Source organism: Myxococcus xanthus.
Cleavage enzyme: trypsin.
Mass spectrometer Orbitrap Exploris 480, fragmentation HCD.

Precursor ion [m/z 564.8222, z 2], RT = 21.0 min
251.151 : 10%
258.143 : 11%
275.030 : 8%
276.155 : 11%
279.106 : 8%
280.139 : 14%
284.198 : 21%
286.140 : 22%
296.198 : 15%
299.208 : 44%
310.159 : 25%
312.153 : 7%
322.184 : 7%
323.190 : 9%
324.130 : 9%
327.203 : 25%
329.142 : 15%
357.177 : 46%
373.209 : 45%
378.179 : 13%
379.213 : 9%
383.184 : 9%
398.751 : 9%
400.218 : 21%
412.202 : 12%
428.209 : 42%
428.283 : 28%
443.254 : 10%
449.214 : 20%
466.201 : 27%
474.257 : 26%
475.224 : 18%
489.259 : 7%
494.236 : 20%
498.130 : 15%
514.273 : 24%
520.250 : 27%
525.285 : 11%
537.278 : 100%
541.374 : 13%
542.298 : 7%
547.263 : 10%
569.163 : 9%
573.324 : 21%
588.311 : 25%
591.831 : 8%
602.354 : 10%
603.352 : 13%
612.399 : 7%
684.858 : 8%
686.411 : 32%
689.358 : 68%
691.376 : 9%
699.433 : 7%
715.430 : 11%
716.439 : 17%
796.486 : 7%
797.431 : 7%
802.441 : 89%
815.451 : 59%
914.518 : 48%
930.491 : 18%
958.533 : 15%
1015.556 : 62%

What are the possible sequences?
  IGGVLTLNADR (prob. 99%)

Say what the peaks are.
a4 (299.21) | b4 (327.20) | internal-TLNA (400.22) | y4 (475.22) | y5 (588.31) | y6 (689.36) | y7 (802.44) | y9 (958.53) | y10 (1015.56)
Probably co-isolated: LTVEIVTPEK (2+, m/z 564.83): y2 (276.16) | y3 (373.21) | b4 (443.25) | y4 (474.26) | y5 (573.32) | y6 (686.41) | y7 (815.45) | y8 (914.52)